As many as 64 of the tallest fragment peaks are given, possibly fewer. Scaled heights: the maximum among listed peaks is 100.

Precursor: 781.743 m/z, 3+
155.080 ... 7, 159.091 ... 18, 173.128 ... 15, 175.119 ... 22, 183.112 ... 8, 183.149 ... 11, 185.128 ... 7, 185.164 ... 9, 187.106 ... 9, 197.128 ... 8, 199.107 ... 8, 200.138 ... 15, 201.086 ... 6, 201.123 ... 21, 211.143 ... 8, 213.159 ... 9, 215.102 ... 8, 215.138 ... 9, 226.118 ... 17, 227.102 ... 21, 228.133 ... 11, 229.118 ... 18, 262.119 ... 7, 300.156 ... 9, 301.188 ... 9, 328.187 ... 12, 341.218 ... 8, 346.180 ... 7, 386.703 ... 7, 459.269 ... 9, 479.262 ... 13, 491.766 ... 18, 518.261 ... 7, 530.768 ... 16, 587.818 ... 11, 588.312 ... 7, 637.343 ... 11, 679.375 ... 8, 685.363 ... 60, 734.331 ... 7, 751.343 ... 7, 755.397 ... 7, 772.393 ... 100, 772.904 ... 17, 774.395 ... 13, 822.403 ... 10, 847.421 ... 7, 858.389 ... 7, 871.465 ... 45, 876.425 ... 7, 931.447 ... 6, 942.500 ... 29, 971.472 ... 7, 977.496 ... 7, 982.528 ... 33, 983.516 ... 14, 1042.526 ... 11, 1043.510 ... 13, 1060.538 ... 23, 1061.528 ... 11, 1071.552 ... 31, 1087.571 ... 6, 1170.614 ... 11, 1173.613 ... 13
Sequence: VDLFENGTIAIVEAVSPELGNR
Chance of being right: 0.99
Chemical formula: C103H167N27O35
Theoretical neutral mass: 2342.2118 Da
Share of listed intensity explained: 60%
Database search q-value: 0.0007
Residues the ladder does not order: V1-D2, F4-A10, G20-N21
Ions assigned:
175.12 → y1
185.13 → internal-IA
185.16 → internal-IV-CO
187.11 → a2
197.13 → internal-TI-H2O
199.11 → internal-PE-CO
201.09 → internal-EA
201.12 → internal-DL-CO
213.16 → internal-IV
215.10 → b2
215.14 → internal-TI
227.10 → internal-PE
229.12 → internal-DL
300.16 → internal-VEA
328.19 → b3
346.18 → y3
386.70 → y7++
459.27 → y4
588.31 → y5
685.36 → y6
772.39 → y7
858.39 → b8-H2O
871.47 → y8
942.50 → y9
971.47 → b9-H2O
1042.53 → b10-H2O
1043.51 → b10-NH3
1060.54 → b10
1071.55 → y10
1170.61 → y11
1173.61 → b11

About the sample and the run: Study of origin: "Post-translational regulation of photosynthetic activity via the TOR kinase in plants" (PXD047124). The analysed material came from Nicotiana benthamiana. Sample conditions: material: leaf; treatment: biotin labelling; time: 30 min; extract: streptavidin enrichment of biotinylated proteins. The peptides result from digestion with trypsin. Fragment spectra were generated by HCD and measured on Q Exactive.